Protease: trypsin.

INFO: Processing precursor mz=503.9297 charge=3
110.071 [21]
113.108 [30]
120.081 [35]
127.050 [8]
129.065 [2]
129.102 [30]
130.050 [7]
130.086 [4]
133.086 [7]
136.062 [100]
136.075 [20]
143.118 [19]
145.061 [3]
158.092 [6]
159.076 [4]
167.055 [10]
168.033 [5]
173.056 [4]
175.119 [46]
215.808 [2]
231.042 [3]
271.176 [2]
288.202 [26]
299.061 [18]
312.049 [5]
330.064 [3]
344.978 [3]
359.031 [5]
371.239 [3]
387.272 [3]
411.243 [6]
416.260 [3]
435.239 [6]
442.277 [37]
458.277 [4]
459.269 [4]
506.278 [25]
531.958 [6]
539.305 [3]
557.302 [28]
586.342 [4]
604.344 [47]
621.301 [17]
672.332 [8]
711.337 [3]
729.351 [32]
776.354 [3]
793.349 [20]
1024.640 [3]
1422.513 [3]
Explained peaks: 120.081 imm F, 158.092 y1-NH3, 175.119 y1, 271.176 y2-NH3, 288.202 y2, 371.239 y3-CH4SO, 435.239 y3, 442.277 y4-CH4SO, 458.277 b4-H2O, 506.278 y4, 557.302 y5-CH4SO, 604.344 b6, 621.301 y5, 672.332 y6-CH4SO, 729.351 y7-CH4SO, 793.349 y7
What it could be: {"KFVTAGLGDDAM(ox)LR": 0.99}
Formula: C65H108N18O21S
Calculated monoisotopic mass: 1508.7657 Da
Mass error: +1.0 ppm
Cleavages seen: 7 of 13
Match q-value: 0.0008
Observed mass: 1508.767 Da
Order not shown by the fragments: K1-G6, G8-D9